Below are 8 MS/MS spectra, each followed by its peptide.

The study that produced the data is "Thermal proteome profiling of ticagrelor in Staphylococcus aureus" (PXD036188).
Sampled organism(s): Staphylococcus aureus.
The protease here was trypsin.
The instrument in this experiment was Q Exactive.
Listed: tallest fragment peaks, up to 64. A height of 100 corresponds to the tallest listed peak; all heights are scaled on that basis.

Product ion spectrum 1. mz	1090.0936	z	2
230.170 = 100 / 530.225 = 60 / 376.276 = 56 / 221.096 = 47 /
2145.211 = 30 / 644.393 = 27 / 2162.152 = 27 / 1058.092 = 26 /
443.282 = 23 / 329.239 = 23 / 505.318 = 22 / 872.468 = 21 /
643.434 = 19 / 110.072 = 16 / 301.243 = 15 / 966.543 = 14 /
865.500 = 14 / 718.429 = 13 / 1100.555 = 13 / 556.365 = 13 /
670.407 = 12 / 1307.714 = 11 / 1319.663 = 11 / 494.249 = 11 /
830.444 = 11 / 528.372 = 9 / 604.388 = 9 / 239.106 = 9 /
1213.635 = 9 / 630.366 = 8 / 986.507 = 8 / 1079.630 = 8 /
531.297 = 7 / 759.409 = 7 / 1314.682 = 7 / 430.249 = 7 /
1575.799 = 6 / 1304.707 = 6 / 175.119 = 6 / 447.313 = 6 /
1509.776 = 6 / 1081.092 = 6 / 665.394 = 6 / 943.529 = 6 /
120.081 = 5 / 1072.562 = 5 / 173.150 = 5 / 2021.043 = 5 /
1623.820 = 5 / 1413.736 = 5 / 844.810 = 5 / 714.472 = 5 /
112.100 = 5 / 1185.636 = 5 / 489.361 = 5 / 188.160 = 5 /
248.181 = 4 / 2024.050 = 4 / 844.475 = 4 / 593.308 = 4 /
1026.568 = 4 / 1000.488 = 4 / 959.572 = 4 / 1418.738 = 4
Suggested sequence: (+229.16)-VNLNSDNNLTFNVEK(+229.16)
ID confidence: 99%
Intensity explained: 51%; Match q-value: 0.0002; Protein: Chaperone protein ClpB (clpB, Q99VB5); Order taken from the database: S5-D6
Annotation:
mz,ion
376.276,y1
505.318,y2
604.388,y3
718.429,y4
865.500,y5
966.543,y6
1079.630,y7
1307.714,y9
1509.776,y11
1623.820,y12
329.239,b1
443.282,b2
556.365,b3
670.407,b4
872.468,b6
986.507,b7
1100.555,b8
1213.635,b9
1314.682,b10
1575.799,b12
301.243,a1
528.372,a3
844.475,a6
1072.562,a8
1185.636,a9
1081.092,prec-H2O++
120.081,imm(F)
230.170,intact tag

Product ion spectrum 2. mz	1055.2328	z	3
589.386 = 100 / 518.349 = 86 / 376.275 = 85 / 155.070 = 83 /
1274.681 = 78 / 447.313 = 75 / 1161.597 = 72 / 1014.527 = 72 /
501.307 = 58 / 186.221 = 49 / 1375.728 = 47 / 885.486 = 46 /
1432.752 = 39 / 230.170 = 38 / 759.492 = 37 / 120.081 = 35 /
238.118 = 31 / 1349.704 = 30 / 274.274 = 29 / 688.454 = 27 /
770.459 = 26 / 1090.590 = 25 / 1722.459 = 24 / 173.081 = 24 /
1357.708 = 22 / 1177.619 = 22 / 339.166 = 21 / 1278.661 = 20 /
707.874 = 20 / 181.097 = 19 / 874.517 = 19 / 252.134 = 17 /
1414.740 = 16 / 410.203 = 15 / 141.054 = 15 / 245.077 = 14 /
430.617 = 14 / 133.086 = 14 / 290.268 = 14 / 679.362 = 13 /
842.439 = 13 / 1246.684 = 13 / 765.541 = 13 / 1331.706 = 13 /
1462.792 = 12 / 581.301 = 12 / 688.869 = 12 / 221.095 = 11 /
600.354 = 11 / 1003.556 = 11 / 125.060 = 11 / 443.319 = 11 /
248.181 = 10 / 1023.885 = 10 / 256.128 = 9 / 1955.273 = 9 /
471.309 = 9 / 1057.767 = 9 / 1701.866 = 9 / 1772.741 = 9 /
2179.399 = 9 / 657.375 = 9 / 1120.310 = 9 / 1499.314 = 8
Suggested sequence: (+229.16)-AGIEGLDEFLTGPTAIATSSEDAVAAAK(+229.16)
ID confidence: 99%
Intensity explained: 67%; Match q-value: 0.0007; Protein: Large ribosomal subunit protein uL10 (rplJ, P66048); Order taken from the database: A1-I3, P13-A15
Annotation:
mz,ion
376.275,y1
447.313,y2
518.349,y3
589.386,y4
688.454,y5
759.492,y6
874.517,y7
1003.556,y8
1090.590,y9
1177.619,y10
1278.661,y11
1349.704,y12
1462.792,y13
471.309,b3
600.354,b4
657.375,b5
770.459,b6
885.486,b7
1014.527,b8
1161.597,b9
1274.681,b10
1375.728,b11
1432.752,b12
1331.706,y12-H2O
1357.708,b11-H2O
1414.740,b12-H2O
443.319,a3
1246.684,a10
238.118,internal TGP-H2O
245.077,internal DE
256.128,internal TGP
120.081,imm(F)
230.170,intact tag

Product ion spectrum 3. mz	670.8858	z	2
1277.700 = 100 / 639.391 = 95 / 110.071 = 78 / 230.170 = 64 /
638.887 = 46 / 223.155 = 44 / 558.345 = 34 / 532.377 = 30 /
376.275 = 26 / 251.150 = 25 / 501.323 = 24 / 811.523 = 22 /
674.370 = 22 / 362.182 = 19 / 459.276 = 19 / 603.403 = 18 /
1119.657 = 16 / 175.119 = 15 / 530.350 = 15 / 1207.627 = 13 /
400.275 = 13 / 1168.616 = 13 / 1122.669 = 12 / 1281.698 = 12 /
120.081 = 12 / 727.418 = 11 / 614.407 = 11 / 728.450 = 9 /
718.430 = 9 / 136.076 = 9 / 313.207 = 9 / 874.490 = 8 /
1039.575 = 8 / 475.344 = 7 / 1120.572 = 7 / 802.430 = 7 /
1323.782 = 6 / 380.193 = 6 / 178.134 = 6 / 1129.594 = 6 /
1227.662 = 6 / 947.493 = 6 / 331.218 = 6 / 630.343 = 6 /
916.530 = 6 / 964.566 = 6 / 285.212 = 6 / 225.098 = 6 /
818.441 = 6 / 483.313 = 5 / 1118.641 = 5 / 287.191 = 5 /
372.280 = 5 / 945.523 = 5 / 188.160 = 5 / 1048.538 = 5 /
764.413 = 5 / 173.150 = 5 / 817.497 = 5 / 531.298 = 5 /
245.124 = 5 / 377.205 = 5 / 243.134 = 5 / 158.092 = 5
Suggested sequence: (+229.16)-M(+15.99)FVDQVK(+229.16)
ID confidence: 90%
Intensity explained: 22%; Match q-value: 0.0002; Protein: GTPase Obg (obg, Q99TK9); Order taken from the database: none
Annotation:
mz,ion
376.275,y1
475.344,y2
603.403,y3
718.430,y4
817.497,y5
964.566,y6
377.205,b1
674.370,b4-CH4SO
802.430,b5-CH4SO
947.493,b6-H2O
638.887,prec-CH4SO++
120.081,imm(F)
230.170,intact tag

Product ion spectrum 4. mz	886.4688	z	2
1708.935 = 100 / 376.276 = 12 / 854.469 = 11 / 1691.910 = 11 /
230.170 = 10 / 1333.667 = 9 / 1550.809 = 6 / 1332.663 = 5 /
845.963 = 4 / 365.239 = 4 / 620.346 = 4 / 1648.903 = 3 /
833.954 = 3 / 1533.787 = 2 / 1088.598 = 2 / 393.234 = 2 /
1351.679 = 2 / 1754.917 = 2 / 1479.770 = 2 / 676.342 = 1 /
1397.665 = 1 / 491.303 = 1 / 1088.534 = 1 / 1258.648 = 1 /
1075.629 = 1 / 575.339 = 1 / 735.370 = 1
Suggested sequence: (+229.16)-YM(+15.99)VIREDEDK(+229.16)
ID confidence: 90%
Intensity explained: 26%; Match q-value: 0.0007; Protein: Small ribosomal subunit protein bS6 (rpsF, P66595); Order taken from the database: M2-E6
Annotation:
mz,ion
376.276,y1
491.303,y2
620.346,y3
735.370,y4
393.234,b1
575.339,b3-CH4SO
1088.598,b7-CH4SO
1332.663,b9-CH4SO
365.239,a1
854.469,prec-CH4SO++
230.170,intact tag

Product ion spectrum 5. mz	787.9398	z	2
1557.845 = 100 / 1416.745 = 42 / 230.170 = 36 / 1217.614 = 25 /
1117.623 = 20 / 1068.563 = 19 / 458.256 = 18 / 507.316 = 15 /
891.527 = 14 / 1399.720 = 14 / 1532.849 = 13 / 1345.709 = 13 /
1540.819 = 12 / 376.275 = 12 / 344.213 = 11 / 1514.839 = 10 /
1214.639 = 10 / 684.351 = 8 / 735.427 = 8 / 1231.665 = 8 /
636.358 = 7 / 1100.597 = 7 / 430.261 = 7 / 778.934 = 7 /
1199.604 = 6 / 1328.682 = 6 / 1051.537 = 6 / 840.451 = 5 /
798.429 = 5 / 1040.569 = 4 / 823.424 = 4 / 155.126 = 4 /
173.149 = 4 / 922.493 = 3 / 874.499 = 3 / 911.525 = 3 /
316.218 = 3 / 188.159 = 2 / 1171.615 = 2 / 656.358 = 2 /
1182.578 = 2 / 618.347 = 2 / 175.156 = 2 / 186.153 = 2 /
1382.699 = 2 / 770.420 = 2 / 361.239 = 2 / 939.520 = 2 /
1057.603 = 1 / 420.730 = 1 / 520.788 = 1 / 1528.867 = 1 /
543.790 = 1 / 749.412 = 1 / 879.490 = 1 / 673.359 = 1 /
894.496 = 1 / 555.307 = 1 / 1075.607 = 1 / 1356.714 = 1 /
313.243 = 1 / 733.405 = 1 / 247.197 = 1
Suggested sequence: (+229.16)-NNPERVEMK(+229.16)
ID confidence: 99%
Intensity explained: 48%; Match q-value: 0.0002; Protein: Large ribosomal subunit protein bL33A (rpmG1, P66227); Order taken from the database: none
Annotation:
mz,ion
376.275,y1
507.316,y2
636.358,y3
735.427,y4
891.527,y5
1117.623,y7
1231.665,y8
344.213,b1
458.256,b2
555.307,b3
684.351,b4
840.451,b5
420.730,b5++
939.520,b6
1068.563,b7
1199.604,b8
618.347,y3-H2O
874.499,y5-NH3
1100.597,y7-NH3
1214.639,y8-NH3
823.424,b5-NH3
922.493,b6-NH3
1051.537,b7-NH3
1182.578,b8-NH3
316.218,a1
430.261,a2
656.358,a4
911.525,a6
1040.569,a7
1171.615,a8
778.934,prec-H2O++
230.170,intact tag

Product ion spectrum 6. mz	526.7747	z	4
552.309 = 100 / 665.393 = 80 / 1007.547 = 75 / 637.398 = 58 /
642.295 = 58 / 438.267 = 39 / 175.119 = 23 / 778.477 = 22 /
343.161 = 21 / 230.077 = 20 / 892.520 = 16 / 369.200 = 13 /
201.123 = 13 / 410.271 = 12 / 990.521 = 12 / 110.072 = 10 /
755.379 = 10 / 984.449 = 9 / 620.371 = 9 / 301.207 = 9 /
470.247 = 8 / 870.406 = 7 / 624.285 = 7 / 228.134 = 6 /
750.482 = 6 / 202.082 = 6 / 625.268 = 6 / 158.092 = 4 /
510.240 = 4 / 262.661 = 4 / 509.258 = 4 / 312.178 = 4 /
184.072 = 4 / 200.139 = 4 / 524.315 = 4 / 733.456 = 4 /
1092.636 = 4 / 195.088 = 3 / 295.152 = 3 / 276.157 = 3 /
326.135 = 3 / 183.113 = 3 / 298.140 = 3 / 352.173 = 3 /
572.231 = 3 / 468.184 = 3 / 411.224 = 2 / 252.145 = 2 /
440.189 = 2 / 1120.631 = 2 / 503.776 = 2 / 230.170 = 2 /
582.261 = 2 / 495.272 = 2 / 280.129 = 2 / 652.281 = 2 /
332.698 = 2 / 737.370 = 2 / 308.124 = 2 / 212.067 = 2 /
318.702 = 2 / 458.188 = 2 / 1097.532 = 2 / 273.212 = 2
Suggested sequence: (+229.16)-AHNIINDINDIDGTGHR
ID confidence: 99%
Intensity explained: 90%; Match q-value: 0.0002; Protein: Acetate kinase (ackA, Q99TF2); Order taken from the database: D12-G13
Annotation:
mz,ion
175.119,y1
312.178,y2
369.200,y3
470.247,y4
642.295,y6
755.379,y7
870.406,y8
984.449,y9
1097.532,y10
301.207,b1
438.267,b2
552.309,b3
665.393,b4
778.477,b5
892.520,b6
1007.547,b7
1120.631,b8
158.092,y1-NH3
295.152,y2-NH3
352.173,y3-NH3
509.258,y5-H2O
510.240,y5-NH3
624.285,y6-H2O
625.268,y6-NH3
737.370,y7-H2O
990.521,b7-NH3
495.272,b7-H2O++
273.212,a1
410.271,a2
524.315,a3
637.398,a4
750.482,a5
1092.636,a8
195.088,internal GH
200.139,internal NI-CO
202.082,internal ND-CO
228.134,internal NI
230.077,internal ND
343.161,internal IND
458.188,internal DIND
110.072,imm(H)
230.170,intact tag

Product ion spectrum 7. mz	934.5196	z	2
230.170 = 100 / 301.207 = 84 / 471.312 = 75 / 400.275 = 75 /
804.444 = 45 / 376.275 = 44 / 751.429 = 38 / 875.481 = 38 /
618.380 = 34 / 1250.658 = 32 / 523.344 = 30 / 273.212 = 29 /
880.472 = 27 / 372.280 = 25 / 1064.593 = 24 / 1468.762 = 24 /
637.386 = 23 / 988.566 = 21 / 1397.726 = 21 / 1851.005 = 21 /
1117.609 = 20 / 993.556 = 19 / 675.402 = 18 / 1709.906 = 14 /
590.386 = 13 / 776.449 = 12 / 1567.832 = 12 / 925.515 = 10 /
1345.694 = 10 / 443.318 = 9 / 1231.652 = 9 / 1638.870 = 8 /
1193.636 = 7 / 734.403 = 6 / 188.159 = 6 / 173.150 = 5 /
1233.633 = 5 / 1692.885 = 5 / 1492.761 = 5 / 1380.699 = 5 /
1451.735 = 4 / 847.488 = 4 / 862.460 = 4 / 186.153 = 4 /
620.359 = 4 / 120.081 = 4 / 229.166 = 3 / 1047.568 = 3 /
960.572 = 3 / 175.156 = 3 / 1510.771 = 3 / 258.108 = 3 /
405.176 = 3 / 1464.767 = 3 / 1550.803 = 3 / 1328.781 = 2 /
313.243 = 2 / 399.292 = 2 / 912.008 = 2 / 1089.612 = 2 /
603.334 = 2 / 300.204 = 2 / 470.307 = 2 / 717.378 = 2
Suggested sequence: (+229.16)-AVAFGEALENNFK(+229.16)
ID confidence: 99%
Intensity explained: 92%; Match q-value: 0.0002; Protein: Serine hydroxymethyltransferase (glyA, P66803); Order taken from the database: none
Annotation:
mz,ion
376.275,y1
523.344,y2
637.386,y3
751.429,y4
880.472,y5
993.556,y6
1064.593,y7
1193.636,y8
1250.658,y9
1397.726,y10
1468.762,y11
1567.832,y12
301.207,b1
400.275,b2
471.312,b3
618.380,b4
675.402,b5
804.444,b6
875.481,b7
988.566,b8
1117.609,b9
1231.652,b10
1345.694,b11
1492.761,b12
620.359,y3-NH3
734.403,y4-NH3
862.460,y5-H2O
1047.568,y7-NH3
1233.633,y9-NH3
1380.699,y10-NH3
1451.735,y11-NH3
1550.803,y12-NH3
273.212,a1
372.280,a2
443.318,a3
590.386,a4
776.449,a6
847.488,a7
960.572,a8
1089.612,a9
1464.767,a12
925.515,prec-H2O++
258.108,internal GEA
405.176,internal AFGE
120.081,imm(F)
230.170,intact tag

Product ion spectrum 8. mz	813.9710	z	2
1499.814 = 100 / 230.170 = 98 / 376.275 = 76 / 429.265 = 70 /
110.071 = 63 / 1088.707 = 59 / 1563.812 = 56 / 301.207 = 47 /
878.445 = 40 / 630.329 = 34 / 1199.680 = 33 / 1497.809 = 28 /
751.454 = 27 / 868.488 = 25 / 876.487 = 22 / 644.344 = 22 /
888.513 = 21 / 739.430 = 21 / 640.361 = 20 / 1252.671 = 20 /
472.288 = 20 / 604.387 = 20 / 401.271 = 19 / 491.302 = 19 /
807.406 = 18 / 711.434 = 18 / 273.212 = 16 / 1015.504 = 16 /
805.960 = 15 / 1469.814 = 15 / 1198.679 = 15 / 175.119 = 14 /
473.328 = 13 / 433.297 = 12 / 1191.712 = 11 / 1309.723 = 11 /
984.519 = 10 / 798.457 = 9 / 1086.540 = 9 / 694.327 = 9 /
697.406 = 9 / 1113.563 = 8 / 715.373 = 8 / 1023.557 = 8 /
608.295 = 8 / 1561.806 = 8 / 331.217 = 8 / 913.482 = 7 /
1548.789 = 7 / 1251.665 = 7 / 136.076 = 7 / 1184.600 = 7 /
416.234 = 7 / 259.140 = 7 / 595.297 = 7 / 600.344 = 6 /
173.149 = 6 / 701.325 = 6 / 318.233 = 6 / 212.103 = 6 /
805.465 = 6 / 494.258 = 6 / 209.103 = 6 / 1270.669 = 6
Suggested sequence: (+229.16)-AQPNVHFIDK(+229.16)
ID confidence: 99%
Intensity explained: 45%; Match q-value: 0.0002; Order taken from the database: P3-N4
Annotation:
mz,ion
376.275,y1
491.302,y2
604.387,y3
751.454,y4
888.513,y5
1198.679,y8
301.207,b1
429.265,b2
640.361,b4
739.430,b5
876.487,b6
1023.557,b7
1251.665,b9
273.212,a1
401.271,a2
711.434,a5
805.465,prec-NH3++
595.297,internal PNVHF
110.071,imm(H)
230.170,intact tag